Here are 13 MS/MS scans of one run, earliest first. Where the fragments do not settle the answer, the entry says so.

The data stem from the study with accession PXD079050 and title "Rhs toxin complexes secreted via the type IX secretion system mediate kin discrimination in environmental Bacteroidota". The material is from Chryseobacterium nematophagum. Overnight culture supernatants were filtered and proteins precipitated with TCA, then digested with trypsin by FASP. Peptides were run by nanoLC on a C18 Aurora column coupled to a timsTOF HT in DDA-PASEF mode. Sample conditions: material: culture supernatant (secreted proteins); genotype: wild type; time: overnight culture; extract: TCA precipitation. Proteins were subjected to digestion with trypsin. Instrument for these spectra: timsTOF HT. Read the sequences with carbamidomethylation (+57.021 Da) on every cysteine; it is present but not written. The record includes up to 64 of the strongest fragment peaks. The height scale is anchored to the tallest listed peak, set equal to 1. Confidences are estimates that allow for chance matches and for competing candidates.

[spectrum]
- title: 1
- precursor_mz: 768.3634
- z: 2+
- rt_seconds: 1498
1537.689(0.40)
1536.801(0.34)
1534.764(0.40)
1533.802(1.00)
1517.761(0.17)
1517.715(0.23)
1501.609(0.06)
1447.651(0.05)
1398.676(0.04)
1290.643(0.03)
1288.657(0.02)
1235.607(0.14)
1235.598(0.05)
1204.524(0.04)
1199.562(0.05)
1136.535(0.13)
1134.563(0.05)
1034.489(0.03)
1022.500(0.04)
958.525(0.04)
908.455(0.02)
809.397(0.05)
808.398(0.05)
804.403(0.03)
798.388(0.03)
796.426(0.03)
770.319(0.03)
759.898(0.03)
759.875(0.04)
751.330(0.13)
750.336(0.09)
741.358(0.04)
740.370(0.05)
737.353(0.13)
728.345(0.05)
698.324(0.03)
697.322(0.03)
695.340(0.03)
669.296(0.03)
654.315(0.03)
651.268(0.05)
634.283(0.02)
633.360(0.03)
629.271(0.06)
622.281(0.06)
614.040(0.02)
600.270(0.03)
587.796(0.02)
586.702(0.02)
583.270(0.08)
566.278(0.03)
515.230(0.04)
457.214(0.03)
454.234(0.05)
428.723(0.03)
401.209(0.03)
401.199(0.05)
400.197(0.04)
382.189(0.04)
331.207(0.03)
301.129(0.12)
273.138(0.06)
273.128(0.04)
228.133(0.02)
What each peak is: a2 273.14, b2 301.13, y3 331.21, b3-H2O 382.19, b3 400.20, y8++ 454.23, b4 515.23, b5 629.27, b6 728.35, y6 737.35, y7 808.40, y7 isotope 809.40, y10 1136.54, y11 1235.60, y12 1398.68
Rank 1: HYVN[Deamidated]NVAYQN[Deamidated]GVR
Match probability: 35%
Runners-up: HYVNN[Deamidated]VAYQN[Deamidated]GVR (30%); HYVN[Deamidated]NVAYQ[Deamidated]NGVR (15%); HYVNN[Deamidated]VAYQ[Deamidated]NGVR (15%)
The fragments leave the site open.

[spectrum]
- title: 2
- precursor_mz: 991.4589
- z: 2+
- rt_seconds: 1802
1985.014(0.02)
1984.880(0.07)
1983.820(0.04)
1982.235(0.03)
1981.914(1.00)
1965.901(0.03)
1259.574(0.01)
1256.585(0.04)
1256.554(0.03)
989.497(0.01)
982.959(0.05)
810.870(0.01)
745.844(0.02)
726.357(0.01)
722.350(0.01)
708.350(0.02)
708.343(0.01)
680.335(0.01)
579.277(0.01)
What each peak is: b5 579.28, b6-H2O 708.34, y7 722.35, b6 726.36, y14++ 745.84, precursor-NH3++ 982.96, y12 1256.55, precursor 1981.91
Rank 1: SYIQSFPNQ[Deamidated]GHTMNASAK
Match probability: 30%
Runners-up: SYIQSFPN[Deamidated]QGHTMNASAK (20%); SYIQSFPNQGHTMN[Deamidated]ASAK (5%)
The fragments leave the site open.

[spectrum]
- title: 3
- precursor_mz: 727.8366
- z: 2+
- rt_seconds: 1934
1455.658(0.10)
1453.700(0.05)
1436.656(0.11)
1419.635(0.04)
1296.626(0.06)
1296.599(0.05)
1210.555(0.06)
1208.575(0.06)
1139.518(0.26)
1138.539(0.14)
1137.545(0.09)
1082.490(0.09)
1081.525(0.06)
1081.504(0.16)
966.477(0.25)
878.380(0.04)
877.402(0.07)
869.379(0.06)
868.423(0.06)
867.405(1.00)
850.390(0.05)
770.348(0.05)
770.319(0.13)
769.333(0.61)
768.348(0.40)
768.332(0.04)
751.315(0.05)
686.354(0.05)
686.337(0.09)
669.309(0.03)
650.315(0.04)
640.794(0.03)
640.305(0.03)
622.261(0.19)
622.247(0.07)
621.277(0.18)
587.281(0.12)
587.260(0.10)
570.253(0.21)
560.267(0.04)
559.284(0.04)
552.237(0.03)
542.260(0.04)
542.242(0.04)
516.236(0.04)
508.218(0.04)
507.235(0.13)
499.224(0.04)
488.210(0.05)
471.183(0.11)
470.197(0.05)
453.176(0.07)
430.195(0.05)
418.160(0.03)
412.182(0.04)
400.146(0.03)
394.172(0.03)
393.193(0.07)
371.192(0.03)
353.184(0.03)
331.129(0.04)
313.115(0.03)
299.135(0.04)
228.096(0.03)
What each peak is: b3-H2O 228.10, b4-H2O 299.14, y3 393.19, b6-H2O 470.20, b6-NH3 471.18, b6 488.21, y4 507.24, a7 559.28, y10-H2O++ 560.27, b7-NH3 570.25, b7 587.28, y5 621.28, b8-NH3 669.31, b8 686.35, y6-NH3 751.32, y6 768.35, y7-NH3 850.39, y7 867.41, y8 966.48, y10 1137.55, y10 isotope 1138.54, y11 1208.58
Rank 1: ASSAGNVVFNNSMR at M+1
Match probability: 75%
Runners-up: ASSAGN[Deamidated]VVFNNSMR (15%)
Either deamidation, or the instrument picked a heavier isotope.

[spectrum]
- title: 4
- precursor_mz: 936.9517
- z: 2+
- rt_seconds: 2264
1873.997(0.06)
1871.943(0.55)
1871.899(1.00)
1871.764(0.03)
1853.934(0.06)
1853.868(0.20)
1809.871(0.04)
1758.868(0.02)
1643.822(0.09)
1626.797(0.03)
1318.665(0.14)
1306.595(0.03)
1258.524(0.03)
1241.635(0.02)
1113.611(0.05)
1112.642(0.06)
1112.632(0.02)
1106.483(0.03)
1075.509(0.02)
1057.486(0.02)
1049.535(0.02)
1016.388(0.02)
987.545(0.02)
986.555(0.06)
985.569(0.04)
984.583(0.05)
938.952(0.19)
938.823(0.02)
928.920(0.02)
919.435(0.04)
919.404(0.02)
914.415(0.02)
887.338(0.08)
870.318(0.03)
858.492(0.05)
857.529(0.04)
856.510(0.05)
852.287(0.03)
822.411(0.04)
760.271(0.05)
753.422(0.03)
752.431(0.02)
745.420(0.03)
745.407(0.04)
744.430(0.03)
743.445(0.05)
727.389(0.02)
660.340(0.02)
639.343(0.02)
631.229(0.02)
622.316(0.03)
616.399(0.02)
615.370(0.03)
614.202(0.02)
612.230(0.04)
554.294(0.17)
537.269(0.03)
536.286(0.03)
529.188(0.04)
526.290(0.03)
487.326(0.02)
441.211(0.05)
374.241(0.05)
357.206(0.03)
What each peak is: y3 374.24, y4 487.33, b6-NH3 614.20, y5 615.37, b6 631.23, y6-NH3 727.39, y6 744.43, b7 760.27, y15++ 822.41, b8-H2O 870.32, y9 985.57, b10 1016.39, y10 1113.61, b12 1258.52, y15-NH3 1626.80, y15 1643.82, y16 1758.87
Rank 1: NDN[Deamidated]GQTEQGALQ[Deamidated]QLNIK
Match probability: 40%
Runners-up: NDN[Deamidated]GQTEQ[Deamidated]GALQQLNIK (25%); NDNGQ[Deamidated]TEQGALQ[Deamidated]QLNIK (10%); NDNGQ[Deamidated]TEQ[Deamidated]GALQQLNIK (5%)
The fragments leave the site open.

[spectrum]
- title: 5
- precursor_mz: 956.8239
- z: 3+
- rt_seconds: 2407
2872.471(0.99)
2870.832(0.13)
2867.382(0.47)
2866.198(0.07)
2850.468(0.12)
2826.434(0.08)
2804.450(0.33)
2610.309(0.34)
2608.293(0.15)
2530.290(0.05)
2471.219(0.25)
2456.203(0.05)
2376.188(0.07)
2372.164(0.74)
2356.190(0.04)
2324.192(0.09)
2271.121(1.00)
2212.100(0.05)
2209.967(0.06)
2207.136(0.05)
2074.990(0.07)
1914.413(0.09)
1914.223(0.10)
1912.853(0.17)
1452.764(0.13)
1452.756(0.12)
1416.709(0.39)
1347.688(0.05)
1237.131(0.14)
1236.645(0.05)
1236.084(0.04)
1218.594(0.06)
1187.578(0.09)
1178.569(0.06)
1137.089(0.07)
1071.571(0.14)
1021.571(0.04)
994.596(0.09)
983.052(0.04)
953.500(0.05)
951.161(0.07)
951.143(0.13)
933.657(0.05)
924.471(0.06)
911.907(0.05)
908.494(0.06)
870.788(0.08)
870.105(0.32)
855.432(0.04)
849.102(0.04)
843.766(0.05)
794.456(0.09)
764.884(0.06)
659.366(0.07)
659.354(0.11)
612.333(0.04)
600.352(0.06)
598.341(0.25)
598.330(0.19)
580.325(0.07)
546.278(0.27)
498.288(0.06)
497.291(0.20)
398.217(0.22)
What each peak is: b3 398.22, b4 497.29, y4 546.28, b5-H2O 580.33, b5 598.33, int. PVNLST 612.33, y5 659.37, b7 794.46, y23+++ 870.11, b8 908.49, precursor-NH3+++ 951.14, b9 1021.57, y9 1071.57, y10 1218.59, b24++ 1347.69, y12 1416.71, b13 1452.76, y18 2074.99, y20 2271.12, y21 2372.16, y22 2471.22, y23 2608.29
Rank 1: FIHVTPVNLSTNQ[Deamidated]PTM[Oxidation]QGNIIHAYR
Match probability: 55%
Runners-up: FIHVTPVNLSTN[Deamidated]QPTM[Oxidation]QGNIIHAYR (40%)
The fragments leave the site open.

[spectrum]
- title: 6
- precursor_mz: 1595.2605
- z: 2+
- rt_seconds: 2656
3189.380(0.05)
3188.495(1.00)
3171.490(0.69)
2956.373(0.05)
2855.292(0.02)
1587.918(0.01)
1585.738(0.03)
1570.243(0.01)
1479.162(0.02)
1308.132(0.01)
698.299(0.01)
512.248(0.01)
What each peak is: y6 698.30, y27-NH3++ 1479.16, precursor-H2O++ 1585.74, y26-H2O 2855.29, y27-H2O 2956.37, precursor 3188.50
Rank 1: LTTPYGTFNTQAIIYTQGASQAYDAYDSK at M+1
Match probability: 55%
Runners-up: none found

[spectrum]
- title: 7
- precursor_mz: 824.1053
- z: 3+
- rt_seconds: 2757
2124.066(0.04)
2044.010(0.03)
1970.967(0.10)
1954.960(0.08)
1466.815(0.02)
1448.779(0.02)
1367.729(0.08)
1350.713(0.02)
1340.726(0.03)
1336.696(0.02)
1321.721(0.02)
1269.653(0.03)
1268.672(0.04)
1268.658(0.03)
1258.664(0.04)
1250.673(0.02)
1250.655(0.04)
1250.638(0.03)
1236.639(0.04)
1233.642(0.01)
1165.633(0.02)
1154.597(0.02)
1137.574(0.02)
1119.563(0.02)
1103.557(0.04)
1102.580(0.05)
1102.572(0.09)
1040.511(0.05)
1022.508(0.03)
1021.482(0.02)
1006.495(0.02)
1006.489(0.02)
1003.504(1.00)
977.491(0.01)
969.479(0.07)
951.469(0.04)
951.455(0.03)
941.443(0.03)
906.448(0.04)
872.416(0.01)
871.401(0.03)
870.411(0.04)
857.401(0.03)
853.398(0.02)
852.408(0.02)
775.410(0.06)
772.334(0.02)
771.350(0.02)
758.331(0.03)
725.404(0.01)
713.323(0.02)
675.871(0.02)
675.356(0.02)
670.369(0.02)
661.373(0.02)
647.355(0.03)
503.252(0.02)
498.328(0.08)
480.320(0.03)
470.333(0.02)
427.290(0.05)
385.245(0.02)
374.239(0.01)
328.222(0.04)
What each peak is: b3 328.22, y3 374.24, b4 427.29, a5 470.33, b5-H2O 480.32, b5 498.33, y5 647.36, int. PMQCLQ 758.33, y6 775.41, y7 906.45, y18-H2O++ 977.49, y8 1003.50, y9 1102.57, y21-NH3++ 1119.56, b13-H2O 1250.66, y11 1258.66, b13 1268.67, b14-NH3 1350.71, b14 1367.73, b15-H2O 1448.78, y18-NH3 1954.96, y20-H2O 2124.07
Rank 1: TLIVAPQTAGCVGVVPMQCLQVK at M+1
Match probability: 90%
Runners-up: none found

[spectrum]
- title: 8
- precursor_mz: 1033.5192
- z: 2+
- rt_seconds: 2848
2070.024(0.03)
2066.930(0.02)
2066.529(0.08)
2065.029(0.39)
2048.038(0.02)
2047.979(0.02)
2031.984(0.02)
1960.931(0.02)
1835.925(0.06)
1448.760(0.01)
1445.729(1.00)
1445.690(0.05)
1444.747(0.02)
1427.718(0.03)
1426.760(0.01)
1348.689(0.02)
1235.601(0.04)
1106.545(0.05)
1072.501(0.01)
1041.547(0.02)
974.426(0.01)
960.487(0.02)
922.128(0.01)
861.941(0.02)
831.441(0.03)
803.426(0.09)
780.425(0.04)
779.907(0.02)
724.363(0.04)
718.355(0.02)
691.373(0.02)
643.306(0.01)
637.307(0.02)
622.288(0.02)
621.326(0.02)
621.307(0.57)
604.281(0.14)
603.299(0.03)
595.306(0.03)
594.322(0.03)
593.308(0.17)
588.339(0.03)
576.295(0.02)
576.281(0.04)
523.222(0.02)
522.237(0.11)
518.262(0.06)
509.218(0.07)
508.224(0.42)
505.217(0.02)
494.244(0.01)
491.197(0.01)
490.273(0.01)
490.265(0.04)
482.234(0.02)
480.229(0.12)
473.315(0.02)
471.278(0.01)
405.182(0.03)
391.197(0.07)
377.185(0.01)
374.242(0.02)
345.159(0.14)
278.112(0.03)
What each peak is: int. NY 278.11, b3 345.16, y3 374.24, int. VNY 377.19, int. NYI 391.20, y4 473.32, a4 480.23, int. VNYI 490.27, b4-NH3 491.20, b4 508.22, y5 588.34, a5 593.31, b5-H2O 603.30, b5-NH3 604.28, b5 621.31, b6 718.36, y14++ 779.91, y7 803.43, b7 831.44, b8 960.49, y10 1106.55, y11 1235.60, y12 1348.69, y13-H2O 1427.72, y13 1445.73, y16 1835.93
Rank 1: MVNYIPIEGM[Oxidation]VSQN[Deamidated]VLNK
Match probability: 90%
Runners-up: MVNYIPIEGM[Oxidation]VSQ[Deamidated]NVLNK (5%)
The fragments leave the site open.
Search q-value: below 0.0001

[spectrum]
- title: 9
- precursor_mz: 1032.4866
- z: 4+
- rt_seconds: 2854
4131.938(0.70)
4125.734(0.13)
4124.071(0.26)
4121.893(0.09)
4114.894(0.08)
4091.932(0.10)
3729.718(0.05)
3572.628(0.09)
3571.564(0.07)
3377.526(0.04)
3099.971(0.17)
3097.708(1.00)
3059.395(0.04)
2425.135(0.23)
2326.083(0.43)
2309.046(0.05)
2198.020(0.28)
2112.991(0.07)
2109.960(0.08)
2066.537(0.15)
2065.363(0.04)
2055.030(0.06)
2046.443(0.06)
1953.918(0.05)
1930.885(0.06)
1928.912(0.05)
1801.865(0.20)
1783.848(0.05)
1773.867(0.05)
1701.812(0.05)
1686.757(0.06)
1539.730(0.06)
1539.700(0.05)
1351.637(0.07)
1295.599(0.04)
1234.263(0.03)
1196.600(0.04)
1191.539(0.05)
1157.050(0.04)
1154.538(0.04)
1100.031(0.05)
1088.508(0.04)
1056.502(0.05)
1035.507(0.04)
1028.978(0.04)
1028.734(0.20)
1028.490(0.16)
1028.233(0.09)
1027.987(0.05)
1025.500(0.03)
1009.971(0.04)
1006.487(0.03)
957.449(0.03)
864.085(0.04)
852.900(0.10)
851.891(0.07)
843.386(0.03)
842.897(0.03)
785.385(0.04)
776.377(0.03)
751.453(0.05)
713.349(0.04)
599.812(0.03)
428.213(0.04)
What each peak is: b13++ 713.35, b7 751.45, y13-H2O++ 776.38, y13++ 785.39, b15-H2O++ 842.90, b15-NH3++ 843.39, b15++ 851.89, precursor-H2O++++ 1027.99, precursor-NH3++++ 1028.23, b19-H2O++ 1028.49, b19-NH3++ 1028.98, y20-H2O++ 1154.54, y31+++ 1191.54, b11 1196.60, y23++ 1351.64, b14 1539.73, a16 1773.87, b16-H2O 1783.85, b16 1801.87, y19 2198.02, y20-NH3 2309.05, y20 2326.08, y21 2425.14, y26 3059.40, y31 3572.63
Rank 1: EGVIRPVGMEQNN[Deamidated]NYVQSGTGYYSYYFPTHDIGITR
Match probability: 45%
Runners-up: EGVIRPVGMEQN[Deamidated]NNYVQSGTGYYSYYFPTHDIGITR (30%); EGVIRPVGMEQ[Deamidated]NNNYVQSGTGYYSYYFPTHDIGITR (10%)
The fragments leave the site open.

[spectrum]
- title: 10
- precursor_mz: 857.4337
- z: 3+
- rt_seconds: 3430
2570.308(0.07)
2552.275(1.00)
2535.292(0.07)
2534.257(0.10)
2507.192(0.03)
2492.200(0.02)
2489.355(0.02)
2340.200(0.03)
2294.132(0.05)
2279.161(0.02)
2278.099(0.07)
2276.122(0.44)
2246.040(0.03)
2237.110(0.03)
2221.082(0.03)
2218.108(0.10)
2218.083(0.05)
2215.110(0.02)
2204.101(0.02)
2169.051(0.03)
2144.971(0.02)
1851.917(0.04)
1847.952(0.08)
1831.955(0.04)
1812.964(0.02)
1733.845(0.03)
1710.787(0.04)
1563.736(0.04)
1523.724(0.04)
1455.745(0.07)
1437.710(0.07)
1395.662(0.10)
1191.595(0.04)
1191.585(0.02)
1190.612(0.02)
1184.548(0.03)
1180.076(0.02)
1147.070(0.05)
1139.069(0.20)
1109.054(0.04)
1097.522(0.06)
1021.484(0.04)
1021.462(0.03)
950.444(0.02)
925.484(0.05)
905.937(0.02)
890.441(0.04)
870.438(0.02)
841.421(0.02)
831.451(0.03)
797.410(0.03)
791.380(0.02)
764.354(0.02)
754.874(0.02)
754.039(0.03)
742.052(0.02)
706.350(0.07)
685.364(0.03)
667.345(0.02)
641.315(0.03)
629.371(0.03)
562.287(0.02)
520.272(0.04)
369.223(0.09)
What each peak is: y5 520.27, y6 706.35, y14-H2O++ 754.87, b8-H2O 797.41, b9-H2O 925.48, y9 1097.52, y22-NH3++ 1139.07, y10 1184.55, y13-H2O 1395.66, b15-H2O 1455.75, b17-H2O 1733.85, y17-NH3 1851.92, b21-H2O 2218.08, y21 2237.11, y22-H2O 2276.12, y22 2294.13
Rank 1: YLGPN[Deamidated]GVLQTLATGSYDIWANTSK
Match probability: 60%
Runners-up: YLGPNGVLQ[Deamidated]TLATGSYDIWANTSK (15%)
The fragments leave the site open.

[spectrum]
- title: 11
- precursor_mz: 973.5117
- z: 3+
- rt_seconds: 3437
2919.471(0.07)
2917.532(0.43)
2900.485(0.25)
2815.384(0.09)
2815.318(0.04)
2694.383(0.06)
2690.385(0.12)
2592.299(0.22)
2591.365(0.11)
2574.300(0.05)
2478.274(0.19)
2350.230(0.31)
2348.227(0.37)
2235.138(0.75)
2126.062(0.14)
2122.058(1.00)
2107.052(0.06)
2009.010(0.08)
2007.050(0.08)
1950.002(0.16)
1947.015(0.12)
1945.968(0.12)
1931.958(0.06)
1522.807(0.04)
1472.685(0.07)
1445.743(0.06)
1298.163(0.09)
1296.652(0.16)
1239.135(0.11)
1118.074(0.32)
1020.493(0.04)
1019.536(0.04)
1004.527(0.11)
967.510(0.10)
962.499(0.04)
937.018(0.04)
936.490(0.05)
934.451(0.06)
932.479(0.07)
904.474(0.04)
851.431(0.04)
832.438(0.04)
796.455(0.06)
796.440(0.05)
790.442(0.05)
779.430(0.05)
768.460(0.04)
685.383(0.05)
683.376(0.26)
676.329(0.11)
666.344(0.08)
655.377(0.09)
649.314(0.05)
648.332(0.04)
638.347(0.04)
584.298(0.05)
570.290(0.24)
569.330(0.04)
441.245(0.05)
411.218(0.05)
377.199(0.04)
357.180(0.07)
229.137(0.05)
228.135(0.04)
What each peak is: b2 228.14, y3 377.20, b4 441.25, b5 570.29, a6 655.38, b6-NH3 666.34, b6 683.38, a7 768.46, b7-NH3 779.43, b7 796.46, y8 904.47, b9 967.51, y18++ 1004.53, y20++ 1118.07, y22++ 1239.14, y19 2122.06, y20 2235.14, y21 2348.23, y23-NH3 2574.30, y23 2591.37, y24 2690.39
Rank 1: LNVNELINGNYLISLDLDN[Deamidated]GQKVTEK at M+1
Match probability: 55%
Runners-up: LNVNELINGNYLISLDLDNGQ[Deamidated]KVTEK at M+1 (30%)

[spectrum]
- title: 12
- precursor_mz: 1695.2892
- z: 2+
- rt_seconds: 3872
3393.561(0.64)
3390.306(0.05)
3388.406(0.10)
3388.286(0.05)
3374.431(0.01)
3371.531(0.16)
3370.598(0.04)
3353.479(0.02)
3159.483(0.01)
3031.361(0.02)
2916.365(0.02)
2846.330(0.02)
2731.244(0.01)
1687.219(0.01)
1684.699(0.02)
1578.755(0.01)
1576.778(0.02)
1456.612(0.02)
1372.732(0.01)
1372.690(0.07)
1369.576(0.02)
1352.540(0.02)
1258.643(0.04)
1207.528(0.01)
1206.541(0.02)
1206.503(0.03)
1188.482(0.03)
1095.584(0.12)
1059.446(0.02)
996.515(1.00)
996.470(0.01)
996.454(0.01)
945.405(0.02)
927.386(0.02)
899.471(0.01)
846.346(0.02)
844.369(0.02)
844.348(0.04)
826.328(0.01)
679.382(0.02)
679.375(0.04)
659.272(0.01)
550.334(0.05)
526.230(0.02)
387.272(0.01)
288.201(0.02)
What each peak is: y2 288.20, y3 387.27, b5-H2O 526.23, y4 550.33, y5 679.38, b7 844.35, y7 899.47, b8-H2O 927.39, b8 945.41, y8 996.52, b9 1059.45, y9 1095.58, b10 1206.50, y10 1258.64, b11-NH3 1352.54, b11 1369.58, y11 1372.69, b12 1456.61, y13 1576.78, y24 2916.37
Rank 1: ETQNANWTNFYSN[Deamidated]IQGFNYVPGYEYVLR at M+1
Match probability: 80%
Runners-up: ETQNANWTNFYSNIQ[Deamidated]GFNYVPGYEYVLR at M+1 (5%)

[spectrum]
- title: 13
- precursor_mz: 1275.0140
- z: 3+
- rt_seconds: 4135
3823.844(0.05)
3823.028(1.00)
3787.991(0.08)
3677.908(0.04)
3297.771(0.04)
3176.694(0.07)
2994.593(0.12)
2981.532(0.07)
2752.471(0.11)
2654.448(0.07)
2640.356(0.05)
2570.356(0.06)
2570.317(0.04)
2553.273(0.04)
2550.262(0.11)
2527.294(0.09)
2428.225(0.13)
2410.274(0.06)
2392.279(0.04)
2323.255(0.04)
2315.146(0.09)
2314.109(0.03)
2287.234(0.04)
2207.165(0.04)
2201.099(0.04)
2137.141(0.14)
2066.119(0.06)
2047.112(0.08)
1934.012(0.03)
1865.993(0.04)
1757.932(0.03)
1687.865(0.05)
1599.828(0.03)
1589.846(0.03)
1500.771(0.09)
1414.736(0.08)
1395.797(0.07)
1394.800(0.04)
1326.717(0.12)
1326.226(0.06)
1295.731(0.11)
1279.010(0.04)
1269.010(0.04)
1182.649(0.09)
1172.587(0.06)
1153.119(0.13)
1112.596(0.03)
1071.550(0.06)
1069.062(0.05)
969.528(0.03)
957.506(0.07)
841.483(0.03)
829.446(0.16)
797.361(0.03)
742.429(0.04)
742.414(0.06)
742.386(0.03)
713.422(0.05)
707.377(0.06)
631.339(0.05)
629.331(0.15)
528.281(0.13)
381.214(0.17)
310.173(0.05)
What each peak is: y2 310.17, y3 381.21, y4 528.28, y5 629.33, y12++ 707.38, b7 713.42, y13-NH3++ 742.39, y6 742.41, y7 829.45, b8 841.48, y8 957.51, b9 969.53, y9 1071.55, y10 1172.59, b11 1182.65, precursor-NH3+++ 1269.01, b12 1295.73, b13 1394.80, b13 isotope 1395.80, y13 1500.77, y14 1599.83, y16 1757.93, b18-H2O 1934.01, b19-H2O 2047.11, y20 2201.10, y21 2315.15, b23-NH3 2392.28, y22 2428.23, y23 2527.29, y24 2640.36, y27 2981.53, b30-NH3 3176.69
Rank 1: TIGNITLQQNVIVLNDQSIASVSQITNQSLTFAYK at M+1
Match probability: 40%
Runners-up: TIGNITLQQNVIVLN[Deamidated]DQSIASVSQITNQSLTFAYK (25%); TIGNITLQQNVIVLNDQ[Deamidated]SIASVSQITNQSLTFAYK (10%)